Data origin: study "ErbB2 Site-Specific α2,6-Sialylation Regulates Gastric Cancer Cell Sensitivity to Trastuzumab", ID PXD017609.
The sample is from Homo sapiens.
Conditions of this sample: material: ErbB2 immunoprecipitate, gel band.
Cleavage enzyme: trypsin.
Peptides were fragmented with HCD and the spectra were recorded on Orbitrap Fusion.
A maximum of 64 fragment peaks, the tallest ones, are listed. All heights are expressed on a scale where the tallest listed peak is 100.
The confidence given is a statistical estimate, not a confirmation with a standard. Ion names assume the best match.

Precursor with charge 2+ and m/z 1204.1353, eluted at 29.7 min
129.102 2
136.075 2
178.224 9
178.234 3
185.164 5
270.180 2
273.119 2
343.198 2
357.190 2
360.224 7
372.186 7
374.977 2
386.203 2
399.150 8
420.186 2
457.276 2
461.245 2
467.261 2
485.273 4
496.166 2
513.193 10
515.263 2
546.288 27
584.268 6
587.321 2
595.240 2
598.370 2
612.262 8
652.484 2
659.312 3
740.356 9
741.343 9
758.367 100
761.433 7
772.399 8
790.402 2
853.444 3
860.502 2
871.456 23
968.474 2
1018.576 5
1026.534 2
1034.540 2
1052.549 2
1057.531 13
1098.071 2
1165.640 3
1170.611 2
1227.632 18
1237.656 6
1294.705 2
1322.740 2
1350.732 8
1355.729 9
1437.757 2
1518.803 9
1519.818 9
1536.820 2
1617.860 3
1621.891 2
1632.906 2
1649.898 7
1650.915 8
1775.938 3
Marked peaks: 360.224 [y3 +NVK], 546.288 [y5 +GE], 758.367 [y7 +PD], 871.456 [y8 +I], 1057.531 [y9 +W], 1170.611 [y10 +I], 1227.632 [y11 +G], 1355.729 [y12 +K], 1518.803 [y13 +Y], 1617.860 [y14 +V], 1775.938 [y16 +GT], 1098.071 [y21^2], 270.180 [b3 +VLG], 485.273 [b6 +SGA], 790.402 [b9 +FGT], 1052.549 [b11 +VY], 1237.656 [b13 +KG], 1350.732 [b14 +I], 1536.820 [b15 +W], 1649.898 [b16 +I], 129.102 [y1-H2O], 343.198 [y3-NH3], 740.356 [y7-H2O], 741.343 [y7-NH3], 853.444 [y8-H2O], 467.261 [b6-H2O], 772.399 [b9-H2O], 1034.540 [b11-H2O], 1519.818 [b15-NH3], 185.164 [a2], 457.276 [a6], 1322.740 [a14], 273.119 [int GSGA], 357.190 [int GIW], 399.150 [int PDGE], 513.193 [int PDGEN], 612.262 [int PDGENV], 136.075 [Imm-Y], 1650.915 [b16 iso1]
Peptide: VLGSGAFGTVYKGIWIPDGENVK, probability 99%
Mods: none
Calculated monoisotopic mass: 2406.2583 Da
Precursor error: -1.0 ppm
Share of listed intensity explained: 82%
Cleavages seen: 14 of 22
Species: Homo sapiens
Neutral mass: 2406.256 Da
Order taken from the database: V1-L2, S4-A6, G8-T9, P17-D18, G19-E20, N21-K23